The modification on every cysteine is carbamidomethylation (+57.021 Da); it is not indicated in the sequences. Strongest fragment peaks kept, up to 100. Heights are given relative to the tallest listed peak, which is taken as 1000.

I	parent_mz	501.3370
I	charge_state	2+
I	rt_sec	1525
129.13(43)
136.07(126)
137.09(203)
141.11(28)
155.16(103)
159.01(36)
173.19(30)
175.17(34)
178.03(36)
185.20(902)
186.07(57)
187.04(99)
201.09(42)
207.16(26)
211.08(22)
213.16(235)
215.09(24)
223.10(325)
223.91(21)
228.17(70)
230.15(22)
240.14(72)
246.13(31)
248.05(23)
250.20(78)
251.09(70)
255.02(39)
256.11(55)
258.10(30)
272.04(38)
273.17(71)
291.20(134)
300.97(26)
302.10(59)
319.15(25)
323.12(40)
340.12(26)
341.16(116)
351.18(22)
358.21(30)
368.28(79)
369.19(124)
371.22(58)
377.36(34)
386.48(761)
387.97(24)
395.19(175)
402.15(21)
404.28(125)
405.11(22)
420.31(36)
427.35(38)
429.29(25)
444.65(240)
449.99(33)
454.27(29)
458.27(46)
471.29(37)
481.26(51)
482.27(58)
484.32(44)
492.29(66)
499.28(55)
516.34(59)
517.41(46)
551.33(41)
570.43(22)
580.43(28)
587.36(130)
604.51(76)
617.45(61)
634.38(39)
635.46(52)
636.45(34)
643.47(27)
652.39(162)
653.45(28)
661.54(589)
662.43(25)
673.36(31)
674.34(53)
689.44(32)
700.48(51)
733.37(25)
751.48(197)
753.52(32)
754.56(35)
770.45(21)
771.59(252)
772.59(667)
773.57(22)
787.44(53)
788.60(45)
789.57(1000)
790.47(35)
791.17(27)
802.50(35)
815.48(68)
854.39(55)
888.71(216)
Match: LVQGSILK(+8)K(+8) (0.99)
Molecular formula: C33[13C]12H84N8[15N]4O12 | Precursor mass error: -2.1 ppm | Explained intensity: 51% | Bonds covered: 7 of 8 | Protein match: Proliferating cell nuclear antigen (PCNA, P12004) | Residues: 6-14 | Protein's organism: Homo sapiens | Order not fixed by the main ion series: S5-I6
Peak assignments:
- y1, 155.16
- y2, 291.20
- y3, 404.28
- y5, 604.51
- y6, 661.54
- y7, 789.57
- y7²⁺, 395.19
- y8, 888.71
- b2, 213.16
- b3, 341.16
- y1-H2O, 137.09
- y5-NH3, 587.36
- y6-H2O, 643.47
- y7-H2O, 771.59
- b6-H2O, 580.43
- a2, 185.20
- y3-H2O or y7-H2O²⁺, 386.48
- y3 isotope, 405.11
- y6 isotope, 662.43
- y7 isotope, 790.47

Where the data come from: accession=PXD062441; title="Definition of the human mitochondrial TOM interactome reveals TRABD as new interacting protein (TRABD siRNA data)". Species sampled: Homo sapiens. Sample details: strain: HEK293 Flp-In T-REx; material: whole cell lysate; medium: SILAC DMEM high glucose with 10% dialyzed FBS; time: 72 h after siRNA transfection; silac mix: TRABD siRNA versus non-targeting siRNA. Proteins were cut into peptides with trypsin. Fragmentation: HCD; instrument: Orbitrap Ascend. Low-resolution MS/MS; allow 0.5 m/z on fragment masses.